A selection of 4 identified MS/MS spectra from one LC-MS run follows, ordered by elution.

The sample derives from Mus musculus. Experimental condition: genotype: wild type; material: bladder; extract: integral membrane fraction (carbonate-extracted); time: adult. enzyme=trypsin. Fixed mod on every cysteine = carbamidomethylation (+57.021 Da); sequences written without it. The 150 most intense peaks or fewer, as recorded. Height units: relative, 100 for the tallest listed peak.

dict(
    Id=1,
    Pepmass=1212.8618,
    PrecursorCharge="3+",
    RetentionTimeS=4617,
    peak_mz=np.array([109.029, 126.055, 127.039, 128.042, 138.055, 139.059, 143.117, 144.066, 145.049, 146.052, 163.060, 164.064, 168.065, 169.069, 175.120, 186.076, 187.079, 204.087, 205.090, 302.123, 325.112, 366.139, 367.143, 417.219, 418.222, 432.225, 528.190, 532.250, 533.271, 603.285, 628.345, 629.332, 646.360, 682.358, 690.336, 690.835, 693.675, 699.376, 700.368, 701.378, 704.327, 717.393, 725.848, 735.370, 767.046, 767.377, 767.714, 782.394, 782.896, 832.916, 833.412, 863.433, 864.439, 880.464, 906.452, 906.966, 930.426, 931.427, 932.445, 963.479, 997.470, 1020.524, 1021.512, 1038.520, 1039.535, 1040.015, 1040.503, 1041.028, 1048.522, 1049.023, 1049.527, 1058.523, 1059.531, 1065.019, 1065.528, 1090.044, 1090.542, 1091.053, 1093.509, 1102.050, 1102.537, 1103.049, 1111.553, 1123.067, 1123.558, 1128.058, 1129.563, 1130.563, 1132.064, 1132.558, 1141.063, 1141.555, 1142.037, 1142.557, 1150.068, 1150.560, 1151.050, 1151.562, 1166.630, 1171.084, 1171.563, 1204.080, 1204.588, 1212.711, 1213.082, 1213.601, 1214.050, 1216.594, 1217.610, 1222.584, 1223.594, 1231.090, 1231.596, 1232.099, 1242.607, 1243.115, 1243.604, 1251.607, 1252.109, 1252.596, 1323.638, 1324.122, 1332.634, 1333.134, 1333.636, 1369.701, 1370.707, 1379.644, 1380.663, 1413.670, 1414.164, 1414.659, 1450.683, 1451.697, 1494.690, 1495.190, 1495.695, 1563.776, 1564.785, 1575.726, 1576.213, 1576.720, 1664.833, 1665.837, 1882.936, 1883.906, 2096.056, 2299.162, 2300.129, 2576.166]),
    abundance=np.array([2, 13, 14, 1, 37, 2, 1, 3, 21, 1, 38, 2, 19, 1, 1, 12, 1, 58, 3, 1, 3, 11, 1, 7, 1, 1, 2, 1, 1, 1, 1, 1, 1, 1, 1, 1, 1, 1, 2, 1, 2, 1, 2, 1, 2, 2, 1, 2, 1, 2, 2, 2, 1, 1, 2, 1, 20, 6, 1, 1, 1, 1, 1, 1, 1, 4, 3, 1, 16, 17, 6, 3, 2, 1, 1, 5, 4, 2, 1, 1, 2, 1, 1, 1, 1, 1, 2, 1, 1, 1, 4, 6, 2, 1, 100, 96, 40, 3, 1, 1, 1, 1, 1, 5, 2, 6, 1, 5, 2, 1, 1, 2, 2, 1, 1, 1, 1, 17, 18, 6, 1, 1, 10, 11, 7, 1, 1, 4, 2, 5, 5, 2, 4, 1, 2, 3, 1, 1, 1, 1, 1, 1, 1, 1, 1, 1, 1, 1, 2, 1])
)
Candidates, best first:
1. LGN[Glycan:HexNAc2Hex7]FTLAYSAKPETADNQR (prob. 0.90)
Calculated monoisotopic mass: 3635.5619 Da
Explained intensity: 70%
Taxon: Mus musculus
Identified fragments: HexNAc fragment oxonium = 138.06, HexNAc fragment oxonium iso1 = 139.06, HexNAc fragment oxonium = 144.07, HexNAc-2H2O oxonium = 168.07, HexNAc-2H2O oxonium iso1 = 169.07, HexNAc-H2O oxonium = 186.08, HexNAc-H2O oxonium iso1 = 187.08, HexNAc oxonium = 204.09, HexNAc oxonium iso1 = 205.09, HexHexNAc oxonium = 366.14, HexHexNAc oxonium iso1 = 367.14, y3+ = 417.22, y3+ iso1 = 418.22, b4+ = 432.23, Hex2HexNAc oxonium = 528.19, y4+ = 532.25, y5+ = 603.29, b6-NH3+ = 629.33, y12++ = 690.34, y12++ iso1 = 690.84, b7-NH3+ = 700.37, b7-NH3+ iso1 = 701.38, y6+ = 704.33, b7+ = 717.39, y13++ = 725.85, Y1+++ = 767.05, Y1+++ iso1 = 767.38, Y1+++ iso2 = 767.71, y14++ = 782.39, y14++ iso1 = 782.90, y15++ = 832.92, y15++ iso1 = 833.41, b8-NH3+ = 863.43, b8-NH3+ iso1 = 864.44, b8+ = 880.46, y16++ = 906.45, y8+ = 930.43, y8+ iso1 = 931.43, y9-H2O+ = 1040.50, Y0++ = 1048.52, Y0++ iso1 = 1049.02, Y0++ iso2 = 1049.53, y9+ = 1058.52, y9+ iso1 = 1059.53, y10+ = 1129.56, y10+ iso1 = 1130.56, Y1++ = 1150.07, Y1++ iso1 = 1150.56, y11+ = 1216.59, Y2++ = 1251.61, Y2++ iso1 = 1252.11, Y3++ = 1332.63, Y3++ iso1 = 1333.13, Y3++ iso2 = 1333.64, y12+ = 1379.64, Y4++ = 1413.67, Y4++ iso1 = 1414.16, Y4++ iso2 = 1414.66, y13+ = 1450.68, y13+ iso1 = 1451.70, Y5++ = 1494.69, Y5++ iso1 = 1495.19, Y5++ iso2 = 1495.70, y15+ = 1664.83, y15+ iso1 = 1665.84

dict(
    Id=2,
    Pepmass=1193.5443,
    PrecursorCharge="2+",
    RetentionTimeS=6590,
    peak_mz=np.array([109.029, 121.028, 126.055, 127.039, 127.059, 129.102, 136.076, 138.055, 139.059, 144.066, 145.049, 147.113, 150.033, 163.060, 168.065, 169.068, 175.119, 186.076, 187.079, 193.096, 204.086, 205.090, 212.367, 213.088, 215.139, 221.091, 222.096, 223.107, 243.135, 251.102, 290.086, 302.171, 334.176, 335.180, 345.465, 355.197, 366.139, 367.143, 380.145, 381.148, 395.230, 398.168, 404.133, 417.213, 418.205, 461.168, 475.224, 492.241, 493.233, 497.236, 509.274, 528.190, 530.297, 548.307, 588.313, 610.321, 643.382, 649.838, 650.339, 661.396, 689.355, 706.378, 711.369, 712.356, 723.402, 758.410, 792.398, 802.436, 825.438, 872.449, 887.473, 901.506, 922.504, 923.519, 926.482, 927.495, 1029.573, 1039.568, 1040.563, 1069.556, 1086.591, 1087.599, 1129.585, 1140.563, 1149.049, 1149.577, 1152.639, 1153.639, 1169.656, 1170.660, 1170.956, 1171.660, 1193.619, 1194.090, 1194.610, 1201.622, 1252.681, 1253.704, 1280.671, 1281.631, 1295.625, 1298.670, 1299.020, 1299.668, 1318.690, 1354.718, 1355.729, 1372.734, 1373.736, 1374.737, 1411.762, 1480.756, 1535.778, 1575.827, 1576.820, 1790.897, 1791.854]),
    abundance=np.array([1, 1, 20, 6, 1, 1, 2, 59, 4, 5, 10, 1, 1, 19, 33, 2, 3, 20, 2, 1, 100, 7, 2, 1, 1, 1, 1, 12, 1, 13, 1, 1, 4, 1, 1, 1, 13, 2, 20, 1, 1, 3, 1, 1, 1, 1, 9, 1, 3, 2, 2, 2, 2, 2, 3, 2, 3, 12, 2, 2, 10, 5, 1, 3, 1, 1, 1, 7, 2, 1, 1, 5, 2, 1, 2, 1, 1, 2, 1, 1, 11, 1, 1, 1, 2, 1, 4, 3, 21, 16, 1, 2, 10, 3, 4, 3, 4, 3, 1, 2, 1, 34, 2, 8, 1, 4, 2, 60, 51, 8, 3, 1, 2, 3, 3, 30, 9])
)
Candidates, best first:
1. GYLLTLN[Glycan:HexNAc2Hex5]FTK (prob. 0.90)
Calculated monoisotopic mass: 2385.0721 Da
Explained intensity: 56%
Taxon: Mus musculus
Identified fragments: y1-H2O+ = 129.10, immonium Y = 136.08, HexNAc fragment oxonium = 138.06, HexNAc fragment oxonium iso1 = 139.06, HexNAc fragment oxonium = 144.07, HexNAc-2H2O oxonium = 168.07, HexNAc-2H2O oxonium iso1 = 169.07, HexNAc-H2O oxonium = 186.08, HexNAc-H2O oxonium iso1 = 187.08, a2+ = 193.10, HexNAc oxonium = 204.09, HexNAc oxonium iso1 = 205.09, internal LT = 215.14, b2+ = 221.09, b3+ = 334.18, b3+ iso1 = 335.18, HexHexNAc oxonium = 366.14, HexHexNAc oxonium iso1 = 367.14, y4-NH3+ = 492.24, y4+ = 509.27, Hex2HexNAc oxonium = 528.19, b5-H2O+ = 530.30, b5+ = 548.31, b6-H2O+ = 643.38, b6+ = 661.40, y6-NH3+ = 706.38, y6+ = 723.40, b8+ = 922.50, Y0+ = 1169.66, Y0+ iso1 = 1170.66, Y0+ iso2 = 1171.66, Y1+ = 1372.73, Y1+ iso1 = 1373.74, Y1+ iso2 = 1374.74, Y2+ = 1575.83, Y2+ iso1 = 1576.82

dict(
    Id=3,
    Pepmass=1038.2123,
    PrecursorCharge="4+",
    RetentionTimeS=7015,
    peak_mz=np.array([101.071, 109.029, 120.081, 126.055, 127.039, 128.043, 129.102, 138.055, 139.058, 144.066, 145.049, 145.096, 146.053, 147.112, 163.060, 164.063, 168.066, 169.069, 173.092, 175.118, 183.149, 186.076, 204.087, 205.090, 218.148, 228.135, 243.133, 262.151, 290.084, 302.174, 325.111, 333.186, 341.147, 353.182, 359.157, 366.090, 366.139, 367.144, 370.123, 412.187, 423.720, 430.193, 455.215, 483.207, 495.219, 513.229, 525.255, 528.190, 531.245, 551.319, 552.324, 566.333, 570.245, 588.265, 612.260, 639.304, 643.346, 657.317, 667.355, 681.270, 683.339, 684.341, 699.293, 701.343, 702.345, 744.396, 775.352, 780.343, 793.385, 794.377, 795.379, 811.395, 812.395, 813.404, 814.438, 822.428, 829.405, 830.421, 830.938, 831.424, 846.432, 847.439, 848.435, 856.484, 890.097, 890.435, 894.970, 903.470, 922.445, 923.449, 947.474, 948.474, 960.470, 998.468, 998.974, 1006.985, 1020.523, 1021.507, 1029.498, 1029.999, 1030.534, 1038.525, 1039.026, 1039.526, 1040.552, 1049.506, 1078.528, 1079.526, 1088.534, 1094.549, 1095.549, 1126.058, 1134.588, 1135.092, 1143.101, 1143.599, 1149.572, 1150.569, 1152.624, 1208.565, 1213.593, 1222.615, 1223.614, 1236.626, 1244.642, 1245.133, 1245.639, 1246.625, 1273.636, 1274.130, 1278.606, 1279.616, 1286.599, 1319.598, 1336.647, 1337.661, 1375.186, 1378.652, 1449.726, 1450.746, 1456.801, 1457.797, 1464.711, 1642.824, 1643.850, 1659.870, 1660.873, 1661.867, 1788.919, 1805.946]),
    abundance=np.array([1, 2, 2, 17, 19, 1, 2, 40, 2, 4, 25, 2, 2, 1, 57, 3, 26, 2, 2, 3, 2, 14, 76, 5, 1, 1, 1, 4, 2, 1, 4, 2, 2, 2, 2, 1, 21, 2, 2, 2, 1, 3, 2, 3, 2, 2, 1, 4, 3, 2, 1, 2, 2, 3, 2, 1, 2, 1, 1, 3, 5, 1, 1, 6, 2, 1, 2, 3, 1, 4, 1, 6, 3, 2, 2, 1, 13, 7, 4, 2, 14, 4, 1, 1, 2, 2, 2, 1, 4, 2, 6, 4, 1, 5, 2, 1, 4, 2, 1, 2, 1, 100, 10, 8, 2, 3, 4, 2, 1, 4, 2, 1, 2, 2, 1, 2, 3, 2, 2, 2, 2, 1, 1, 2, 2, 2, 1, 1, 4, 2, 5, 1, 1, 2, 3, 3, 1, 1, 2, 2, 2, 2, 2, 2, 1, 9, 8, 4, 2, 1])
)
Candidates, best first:
1. TAADATGLQPILNQFTPAN[Glycan:HexNAc2Hex9]VSR (prob. 0.90)
Calculated monoisotopic mass: 4148.8153 Da
Explained intensity: 38%
Taxon: Mus musculus
Identified fragments: immonium Q = 101.07, immonium F = 120.08, HexNAc fragment oxonium = 138.06, HexNAc fragment oxonium iso1 = 139.06, HexNAc fragment oxonium = 144.07, a2+ = 145.10, HexNAc-2H2O oxonium = 168.07, HexNAc-2H2O oxonium iso1 = 169.07, b2+ = 173.09, y1+ = 175.12, HexNAc-H2O oxonium = 186.08, HexNAc oxonium = 204.09, HexNAc oxonium iso1 = 205.09, internal LN = 228.14, y2+ = 262.15, b4-H2O+ = 341.15, b4+ = 359.16, HexHexNAc oxonium = 366.14, HexHexNAc oxonium iso1 = 367.14, b5-H2O+ = 412.19, b5+ = 430.19, b6-H2O+ = 513.23, Hex2HexNAc oxonium = 528.19, b6+ = 531.25, b7-H2O+ = 570.25, b7+ = 588.27, y6+ = 643.35, b8-H2O+ = 683.34, b8-H2O+ iso1 = 684.34, b8+ = 701.34, b8+ iso1 = 702.35, y7+ = 744.40, b9-H2O+ = 811.40, b9-H2O+ iso1 = 812.40, b9-H2O+ iso2 = 813.40, b9+ = 829.41, Y0++ = 1143.10, Y0++ iso1 = 1143.60, b12+ = 1152.62, Y1++ = 1244.64, Y1++ iso1 = 1245.13, Y1++ iso2 = 1245.64, y13+ = 1456.80, y13+ iso1 = 1457.80, b16+ = 1642.82

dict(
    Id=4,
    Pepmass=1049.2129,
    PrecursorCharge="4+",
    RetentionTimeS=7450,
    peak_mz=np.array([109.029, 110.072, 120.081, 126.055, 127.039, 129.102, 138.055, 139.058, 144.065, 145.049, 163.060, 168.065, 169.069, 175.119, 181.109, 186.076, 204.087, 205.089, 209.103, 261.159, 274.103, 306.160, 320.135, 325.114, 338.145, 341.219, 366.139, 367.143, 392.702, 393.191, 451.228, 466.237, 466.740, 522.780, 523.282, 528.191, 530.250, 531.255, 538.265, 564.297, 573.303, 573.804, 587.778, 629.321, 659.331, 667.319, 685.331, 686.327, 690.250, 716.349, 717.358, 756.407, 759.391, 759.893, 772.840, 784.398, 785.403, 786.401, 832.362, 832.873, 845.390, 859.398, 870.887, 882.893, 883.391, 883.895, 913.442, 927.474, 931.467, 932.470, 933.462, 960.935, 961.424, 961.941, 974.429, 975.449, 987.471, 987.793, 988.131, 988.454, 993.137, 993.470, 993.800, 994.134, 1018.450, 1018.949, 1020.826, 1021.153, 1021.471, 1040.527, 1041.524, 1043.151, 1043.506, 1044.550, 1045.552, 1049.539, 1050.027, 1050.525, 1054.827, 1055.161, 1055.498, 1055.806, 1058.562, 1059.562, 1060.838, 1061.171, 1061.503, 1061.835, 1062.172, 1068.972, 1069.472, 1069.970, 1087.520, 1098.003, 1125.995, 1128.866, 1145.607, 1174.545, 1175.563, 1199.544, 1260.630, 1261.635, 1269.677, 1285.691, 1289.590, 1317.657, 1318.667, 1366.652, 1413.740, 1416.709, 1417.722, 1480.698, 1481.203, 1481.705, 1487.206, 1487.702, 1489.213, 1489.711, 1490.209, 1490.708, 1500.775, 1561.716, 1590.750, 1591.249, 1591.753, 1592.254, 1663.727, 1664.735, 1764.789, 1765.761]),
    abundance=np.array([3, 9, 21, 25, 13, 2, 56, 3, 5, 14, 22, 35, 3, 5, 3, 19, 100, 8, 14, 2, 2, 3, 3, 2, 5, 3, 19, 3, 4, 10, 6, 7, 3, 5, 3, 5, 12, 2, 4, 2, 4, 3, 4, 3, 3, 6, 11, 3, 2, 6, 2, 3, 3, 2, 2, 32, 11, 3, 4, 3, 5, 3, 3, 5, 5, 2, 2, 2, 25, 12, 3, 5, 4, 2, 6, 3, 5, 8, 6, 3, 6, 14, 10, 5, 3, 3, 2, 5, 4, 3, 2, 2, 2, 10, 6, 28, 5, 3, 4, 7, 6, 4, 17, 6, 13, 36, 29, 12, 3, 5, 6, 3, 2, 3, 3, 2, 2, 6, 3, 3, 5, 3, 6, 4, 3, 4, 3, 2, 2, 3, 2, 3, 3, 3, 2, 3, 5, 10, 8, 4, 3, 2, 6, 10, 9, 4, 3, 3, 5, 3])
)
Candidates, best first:
1. HAELSFVFLTDGVTGN[Glycan:HexNAc2Hex5]DSLEESVHSMR (prob. 0.90)
Calculated monoisotopic mass: 4192.8152 Da
Explained intensity: 68%
Taxon: Mus musculus
Identified fragments: immonium H = 110.07, immonium F = 120.08, HexNAc fragment oxonium = 138.06, HexNAc fragment oxonium iso1 = 139.06, HexNAc fragment oxonium = 144.07, HexNAc-2H2O oxonium = 168.07, HexNAc-2H2O oxonium iso1 = 169.07, y1+ = 175.12, a2+ = 181.11, HexNAc-H2O oxonium = 186.08, HexNAc oxonium = 204.09, HexNAc oxonium iso1 = 205.09, b2+ = 209.10, internal FL = 261.16, internal TDG = 274.10, y2+ = 306.16, b3-H2O+ = 320.14, b3+ = 338.15, HexHexNAc oxonium = 366.14, HexHexNAc oxonium iso1 = 367.14, b7++ = 392.70, y3+ = 393.19, b4+ = 451.23, b8++ = 466.24, b8++ iso1 = 466.74, b9++ = 522.78, b9++ iso1 = 523.28, Hex2HexNAc oxonium = 528.19, y4+ = 530.25, y4+ iso1 = 531.26, b5+ = 538.27, b10-H2O++ = 564.30, b10++ = 573.30, b10++ iso1 = 573.80, y10++ = 587.78, y5+ = 629.32, b12++ = 659.33, b6-H2O+ = 667.32, b6+ = 685.33, y6+ = 716.35, y6+ iso1 = 717.36, a7+ = 756.41, b14++ = 759.39, b14++ iso1 = 759.89, y14-NH3++ = 772.84, b7+ = 784.40, b7+ iso1 = 785.40, b7+ iso2 = 786.40, y7+ = 845.39, y16++ = 859.40, b8+ = 931.47, b8+ iso1 = 932.47, y8+ = 974.43, Y0+++ = 993.14, b19-H2O++ = 993.47, b9+ = 1044.55, b9+ iso1 = 1045.55, Y1+++ = 1060.84, Y1+++ iso1 = 1061.17, Y1+++ iso2 = 1061.50, Y1+++ iso3 = 1061.84, y9+ = 1087.52, b10+ = 1145.61, y10+ = 1174.55, b11+ = 1260.63, b11+ iso1 = 1261.64, y11+ = 1289.59, b12+ = 1317.66, b12+ iso1 = 1318.67, b13+ = 1416.71, b13+ iso1 = 1417.72, Y0++ = 1489.21, Y0++ iso1 = 1489.71, Y0++ iso2 = 1490.21, Y0++ iso3 = 1490.71, Y1++ = 1590.75, Y1++ iso1 = 1591.25, Y1++ iso2 = 1591.75, Y1++ iso3 = 1592.25